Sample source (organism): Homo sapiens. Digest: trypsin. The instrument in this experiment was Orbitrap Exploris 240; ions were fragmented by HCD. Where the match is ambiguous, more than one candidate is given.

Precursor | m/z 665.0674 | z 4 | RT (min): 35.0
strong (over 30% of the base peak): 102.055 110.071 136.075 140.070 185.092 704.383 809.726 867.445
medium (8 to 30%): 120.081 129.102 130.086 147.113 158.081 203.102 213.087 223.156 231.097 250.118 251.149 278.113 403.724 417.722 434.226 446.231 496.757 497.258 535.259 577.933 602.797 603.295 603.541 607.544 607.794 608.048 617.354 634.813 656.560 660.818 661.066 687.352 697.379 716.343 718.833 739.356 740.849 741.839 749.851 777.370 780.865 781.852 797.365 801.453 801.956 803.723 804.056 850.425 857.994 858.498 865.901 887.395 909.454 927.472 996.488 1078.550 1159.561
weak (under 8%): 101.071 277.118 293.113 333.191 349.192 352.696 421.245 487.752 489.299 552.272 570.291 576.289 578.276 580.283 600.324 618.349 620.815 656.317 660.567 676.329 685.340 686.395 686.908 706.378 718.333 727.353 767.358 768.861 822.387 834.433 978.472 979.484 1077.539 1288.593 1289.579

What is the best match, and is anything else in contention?
ETPPRFAQHGTFEYEYSQRWK
Chance of being right: 99%
Competing matches: none

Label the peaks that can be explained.
101.071: Imm-Q
102.055: a(1)+
110.071: Imm-H
120.081: Imm-F
129.102: y(1)-H2O+
130.086: y(1)-NH3+
136.075: Imm-Y
147.113: y(1)+
203.102: a(2)+
213.087: b(2)-H2O+
231.097: b(2)+
277.118: int(FE)
293.113: int(EY)
333.191: y(2)+
352.696: y(5)++
434.226: y(6)++
489.299: y(3)+
535.259: int(YSQR)
552.272: b(10)-H2O++
580.283: y(8)++
600.324: y(4)-NH3+
602.797: b(11)-H2O++
603.295: b(11)-NH3++
607.544: y(19)++++
607.794: y(19)++++ 13C
608.048: y(19)++++ 13C2
617.354: y(4)+
660.567: precursor-H2O++++
660.818: precursor-NH3++++
661.066: precursor-NH3++++ 13C
676.329: b(12)-H2O++
685.340: b(12)++
687.352: y(5)-NH3+
697.379: int(PPRFAQ)
704.383: y(5)+
718.333: y(10)++
718.833: y(10)++ 13C
740.849: b(13)-H2O++
749.851: b(13)++
768.861: y(11)++
777.370: y(18)+++
797.365: y(12)++
809.726: y(19)+++
822.387: b(14)-H2O++
850.425: y(6)-NH3+
865.901: y(13)++
867.445: y(6)+
887.395: b(15)-NH3++
909.454: b(8)-H2O+
927.472: b(8)+
978.472: y(7)-H2O+
979.484: y(7)-H2O+ 13C
996.488: y(7)+
1159.561: y(8)+
1288.593: y(9)+